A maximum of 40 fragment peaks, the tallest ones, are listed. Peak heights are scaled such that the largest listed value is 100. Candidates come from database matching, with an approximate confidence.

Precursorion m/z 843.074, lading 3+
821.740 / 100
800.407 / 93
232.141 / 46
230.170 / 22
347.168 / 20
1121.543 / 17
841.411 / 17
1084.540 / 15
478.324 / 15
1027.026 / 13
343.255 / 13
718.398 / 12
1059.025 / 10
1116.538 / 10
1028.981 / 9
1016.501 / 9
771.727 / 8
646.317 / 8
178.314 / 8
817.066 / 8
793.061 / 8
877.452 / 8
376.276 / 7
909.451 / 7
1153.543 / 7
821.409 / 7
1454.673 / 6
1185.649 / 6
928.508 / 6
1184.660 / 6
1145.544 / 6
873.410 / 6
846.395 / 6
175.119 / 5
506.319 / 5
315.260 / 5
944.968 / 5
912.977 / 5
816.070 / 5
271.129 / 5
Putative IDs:
#1 [TMT6plex]-LYM[Oxidation]EARPM[Oxidation]EEGLAEAIDDGR | 0.99
Modifications: a TMT 6/10/11-plex tag on the N-terminus, oxidation on M3 and oxidation on M8
Formula: C103[13C]4H172N27[15N]O38S2
Theoretical neutral mass: 2526.1933 Da
Matched intensity: 52%
Bonds covered: 10 of 19
Protein match: Elongation factor 2 (LOS1, Q9ASR1)
Location: 587-606
Observed mass: 2526.200 Da
Order not fixed by the main ion series: M3-E4, A5-E9, G11-L12, A13-E14, A15-D17
Peaks accounted for: y1 = 175.119; cleaved tag = 230.170; y2 = 232.141; a1 = 315.260; b1 = 343.255; y3 = 347.168; a2 = 478.324; b2 = 506.319; y6 = 646.317; b4-CH4SO = 718.398; p-CH4SO+++ = 821.740; b12++ = 841.411; y8 = 846.395; y16++ = 873.410; y10 = 1016.501; y11 = 1145.544; y14-CH4SO = 1454.673

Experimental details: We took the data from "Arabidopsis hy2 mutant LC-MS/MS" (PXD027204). organism=Arabidopsis thaliana. Sample conditions: strain: Col-4; material: seedlings; genotype: wild type; medium: half-strength Murashige and Skoog, 1% sucrose, agar; fraction: 5. The peptides come from proteins digested with trypsin. MS2 spectra: HCD, acquired on Orbitrap Fusion Lumos.